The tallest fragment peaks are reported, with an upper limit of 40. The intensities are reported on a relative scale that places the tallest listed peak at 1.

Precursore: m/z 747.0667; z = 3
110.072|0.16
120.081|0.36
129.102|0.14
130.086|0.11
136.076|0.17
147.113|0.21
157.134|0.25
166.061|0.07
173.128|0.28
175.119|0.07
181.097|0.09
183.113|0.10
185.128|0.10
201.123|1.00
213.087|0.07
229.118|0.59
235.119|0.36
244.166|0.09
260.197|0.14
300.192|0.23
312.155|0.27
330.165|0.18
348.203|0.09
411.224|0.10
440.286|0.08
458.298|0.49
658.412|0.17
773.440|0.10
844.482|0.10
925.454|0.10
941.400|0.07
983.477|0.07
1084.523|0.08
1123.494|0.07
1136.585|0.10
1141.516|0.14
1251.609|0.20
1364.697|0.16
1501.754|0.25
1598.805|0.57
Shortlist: {"VETVVLPHLDYEADSLPTIK": "firm, 99%"}
Modified residues: none
Theoretical neutral mass: 2238.1784 Da
Share of listed intensity explained: 75%
Bond coverage: 13 of 19
Protein: Glyoxylate reductase/hydroxypyruvate reductase (LOC118272233, A0A9R0D8U9)
Location: 25-44
Protein's organism: Spodoptera frugiperda
Residues whose order the peaks leave open: V1-E2, V4-L6, Y11-E12, S15-L16, P17-T18
Fragment ions:
110.072|0.16 "H immonium"
120.081|0.36 "none"
129.102|0.14 "y1-H2O+"
130.086|0.11 "y1-NH3+"
136.076|0.17 "Y immonium"
147.113|0.21 "y1+"
157.134|0.25 "none"
166.061|0.07 "none"
173.128|0.28 "none"
175.119|0.07 "none"
181.097|0.09 "none"
183.113|0.10 "none"
185.128|0.10 "none"
201.123|1.00 "a2+"
213.087|0.07 "none"
229.118|0.59 "b2+"
235.119|0.36 "int PH"
244.166|0.09 "none"
260.197|0.14 "y2+"
300.192|0.23 "int TVV"
312.155|0.27 "b3-H2O+"
330.165|0.18 "b3+"
348.203|0.09 "int LPH"
411.224|0.10 "b4-H2O+"
440.286|0.08 "y4-H2O+"
458.298|0.49 "y4+"
658.412|0.17 "y6+"
773.440|0.10 "y7+"
844.482|0.10 "y8+"
925.454|0.10 "none"
941.400|0.07 "none"
983.477|0.07 "none"
1084.523|0.08 "none"
1123.494|0.07 "none"
1136.585|0.10 "y10+"
1141.516|0.14 "none"
1251.609|0.20 "y11+"
1364.697|0.16 "y12+"
1501.754|0.25 "y13+"
1598.805|0.57 "y14+"

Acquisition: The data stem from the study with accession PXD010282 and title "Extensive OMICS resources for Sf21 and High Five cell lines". The study's record names Spodoptera frugiperda and Trichoplusia ni. Sample conditions: strain: Sf21; material: cells; extract: tryptic peptides, high pH reversed-phase prefractionated; method: MaxQuant Andromeda peak list, HCD FTMS. Peptides were produced with trypsin as the protease. Multiply charged fragments may be listed at their singly charged m/z, since the data were charge-deconvoluted.